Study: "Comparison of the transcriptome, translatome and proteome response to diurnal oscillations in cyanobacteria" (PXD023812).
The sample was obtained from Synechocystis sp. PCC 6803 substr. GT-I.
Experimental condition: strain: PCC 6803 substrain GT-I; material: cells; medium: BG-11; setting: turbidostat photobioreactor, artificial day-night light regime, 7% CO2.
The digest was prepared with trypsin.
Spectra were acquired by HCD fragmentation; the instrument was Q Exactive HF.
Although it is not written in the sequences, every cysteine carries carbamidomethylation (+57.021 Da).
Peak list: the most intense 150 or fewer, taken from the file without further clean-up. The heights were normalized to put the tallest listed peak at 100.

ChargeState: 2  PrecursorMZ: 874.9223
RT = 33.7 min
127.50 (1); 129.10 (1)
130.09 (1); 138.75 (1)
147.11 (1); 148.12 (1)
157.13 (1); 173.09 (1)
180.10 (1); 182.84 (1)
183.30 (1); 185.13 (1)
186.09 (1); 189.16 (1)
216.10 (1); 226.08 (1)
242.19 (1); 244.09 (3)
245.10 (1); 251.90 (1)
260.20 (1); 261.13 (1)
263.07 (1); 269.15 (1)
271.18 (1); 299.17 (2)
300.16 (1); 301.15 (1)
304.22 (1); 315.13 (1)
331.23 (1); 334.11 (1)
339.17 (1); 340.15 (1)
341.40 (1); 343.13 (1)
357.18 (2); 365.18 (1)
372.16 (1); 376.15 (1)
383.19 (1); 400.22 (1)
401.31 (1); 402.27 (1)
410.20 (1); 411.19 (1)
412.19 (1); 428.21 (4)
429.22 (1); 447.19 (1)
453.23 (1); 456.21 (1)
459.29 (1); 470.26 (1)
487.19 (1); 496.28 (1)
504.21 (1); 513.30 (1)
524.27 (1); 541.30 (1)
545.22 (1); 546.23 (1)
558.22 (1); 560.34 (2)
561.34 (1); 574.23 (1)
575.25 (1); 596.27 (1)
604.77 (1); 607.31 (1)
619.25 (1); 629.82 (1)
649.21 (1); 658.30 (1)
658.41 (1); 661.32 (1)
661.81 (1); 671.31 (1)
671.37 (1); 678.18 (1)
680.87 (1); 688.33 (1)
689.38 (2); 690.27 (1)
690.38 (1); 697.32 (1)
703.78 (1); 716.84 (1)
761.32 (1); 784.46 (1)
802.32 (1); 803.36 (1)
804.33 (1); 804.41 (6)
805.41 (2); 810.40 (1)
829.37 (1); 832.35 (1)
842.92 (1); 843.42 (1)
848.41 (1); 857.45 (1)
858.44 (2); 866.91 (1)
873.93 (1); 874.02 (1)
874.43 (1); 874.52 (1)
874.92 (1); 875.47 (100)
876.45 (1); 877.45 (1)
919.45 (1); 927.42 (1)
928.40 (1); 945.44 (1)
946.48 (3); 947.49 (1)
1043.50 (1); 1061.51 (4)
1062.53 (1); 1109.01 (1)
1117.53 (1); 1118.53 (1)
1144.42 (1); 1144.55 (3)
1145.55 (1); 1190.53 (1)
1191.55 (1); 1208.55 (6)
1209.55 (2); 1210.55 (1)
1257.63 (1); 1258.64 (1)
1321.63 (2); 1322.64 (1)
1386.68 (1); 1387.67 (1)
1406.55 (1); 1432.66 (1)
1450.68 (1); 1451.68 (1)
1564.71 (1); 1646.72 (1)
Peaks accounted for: y1 at 147.11; y2 at 260.20; y3 at 331.23; y4 at 402.27; y5 at 459.29; y6 at 560.34; y7 at 689.38; y8 at 804.41; y10 at 946.48; y11 at 1061.51; y12 at 1208.55; y12++ at 604.77; y13 at 1321.63; y13++ at 661.32; y14 at 1450.68; y15 at 1564.71; b2 at 185.13; b3 at 299.17; b4 at 428.21; b5 at 541.30; b6 at 688.33; b7 at 803.36; b9 at 945.44; y1-H2O at 129.10; y1-NH3 at 130.09; y2-H2O at 242.19; y7-H2O at 671.37; y11-H2O at 1043.50; y12-CH4SO at 1144.55; y12-H2O at 1190.53; y12-NH3++ at 596.27; y13-CH4SO at 1257.63; y14-CH4SO at 1386.68; y14-H2O at 1432.66; y14-H2O++ at 716.84; b4-H2O at 410.20; b4-NH3 at 411.19; b5-NH3 at 524.27; b6-NH3 at 671.31; b8-CH4SO at 810.40; b9-H2O at 927.42; b9-NH3 at 928.40; a2 at 157.13; a3 at 271.18; a4 at 400.22; a5 at 513.30; precursor-CH4SO++ at 842.92; precursor++ at 874.92; internal-AN at 186.09; internal-NE-CO at 216.10; internal-NE-H2O at 226.08; internal-NE at 244.09; internal-IM[Oxidation] at 261.13; internal-M[Oxidation]D at 263.07; internal-TGAA at 301.15; internal-ANE at 315.13; internal-M[Oxidation]DA at 334.11; internal-NEI-H2O at 339.17; internal-NEI at 357.18; internal-IM[Oxidation]D at 376.15; internal-IM[Oxidation]DA at 447.19; internal-NEIM[Oxidation] at 504.21; y1 13C at 148.12; internal-NE 13C at 245.10; b4-NH3 13C at 412.19; b4 13C at 429.22; y6 13C at 561.34; y7 13C at 690.38; y8 13C at 805.41; precursor-CH4SO++ 13C at 843.42; y10 13C at 947.49; y12-CH4SO 13C at 1145.55; y12 13C at 1209.55; y12 13C2 at 1210.55; y13-CH4SO 13C at 1258.64; y13 13C at 1322.64; y14-CH4SO 13C at 1387.67; y14 13C at 1451.68
Call: LANEIM[Oxidation]DAAN[Deamidated]ETGAAIK
Confidence: 0.99
Other possibilities: none
PTMs: oxidation on M6 and deamidation on N10
Monoisotopic mass: 1747.8298 Da
Precursor error: +0.1 ppm
Bonds covered: 14 of 16
Protein: Small ribosomal subunit protein uS7 (rpsG, P74229)
Observed mass: 1747.830 Da
Stretches of unproven order: L1-A2